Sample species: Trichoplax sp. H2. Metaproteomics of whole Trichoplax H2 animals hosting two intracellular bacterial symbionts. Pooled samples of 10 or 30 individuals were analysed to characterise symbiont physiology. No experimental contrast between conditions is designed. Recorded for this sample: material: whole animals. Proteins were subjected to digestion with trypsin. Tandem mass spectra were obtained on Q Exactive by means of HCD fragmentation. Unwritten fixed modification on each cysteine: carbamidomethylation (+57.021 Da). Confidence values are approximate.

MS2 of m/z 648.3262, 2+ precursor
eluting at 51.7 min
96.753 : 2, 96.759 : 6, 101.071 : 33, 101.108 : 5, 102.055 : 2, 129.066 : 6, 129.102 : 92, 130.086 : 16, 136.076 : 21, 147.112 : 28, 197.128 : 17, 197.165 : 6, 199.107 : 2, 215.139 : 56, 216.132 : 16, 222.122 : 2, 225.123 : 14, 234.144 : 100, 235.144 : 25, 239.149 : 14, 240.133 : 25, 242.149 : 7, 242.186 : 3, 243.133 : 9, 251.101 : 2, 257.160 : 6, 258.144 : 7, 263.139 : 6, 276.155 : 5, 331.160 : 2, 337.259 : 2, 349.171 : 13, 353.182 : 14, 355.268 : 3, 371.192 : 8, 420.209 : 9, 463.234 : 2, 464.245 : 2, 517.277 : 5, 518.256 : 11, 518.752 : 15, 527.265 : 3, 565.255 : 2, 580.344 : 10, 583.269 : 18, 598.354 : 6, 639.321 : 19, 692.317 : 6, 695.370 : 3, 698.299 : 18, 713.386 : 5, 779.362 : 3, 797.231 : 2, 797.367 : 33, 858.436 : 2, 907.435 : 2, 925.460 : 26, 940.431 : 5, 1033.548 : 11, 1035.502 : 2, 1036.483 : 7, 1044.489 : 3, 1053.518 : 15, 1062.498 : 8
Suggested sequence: EIQKVDYADSK
Match confidence: very strong
Chemical formula: C56H90N14O21
Calculated mass: 1294.6405 Da
Precursor mass error: -2.0 ppm
Share of listed intensity explained: 80%
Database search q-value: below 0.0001
Protein: Uncharacterized protein (TRIADDRAFT_63996, B3RYX3)
Position in protein: 132-142
Residues whose order the peaks leave open: E1-I2
Peak labels: {"immonium Q": 101.07, "immonium K": 101.11, "a1": 102.06, "y1-18": 129.10, "y1-17": 130.09, "immonium Y": 136.08, "y1": 147.11, "a2": 215.14, "y2-18": 216.13, "b2-18": 225.12, "y2": 234.14, "internal-IQ": 242.15, "b2": 243.13, "internal-QK": 257.16, "y3-18": 331.16, "y3": 349.17, "b3-18": 353.18, "b3": 371.19, "y4": 420.21, "y8^2+": 463.23, "y9-18^2+": 518.26, "y9-17^2+": 518.75, "y9^2+": 527.27, "y5-18": 565.26, "b5-18": 580.34, "y5": 583.27, "b5": 598.35, "precursor-18^2+": 639.32, "b6-18": 695.37, "y6": 698.30, "b6": 713.39, "y7-18": 779.36, "y7": 797.37, "b7-18": 858.44, "y8": 925.46, "y9-18": 1035.50, "y9-17": 1036.48, "b9-18": 1044.49, "y9": 1053.52, "b9": 1062.50}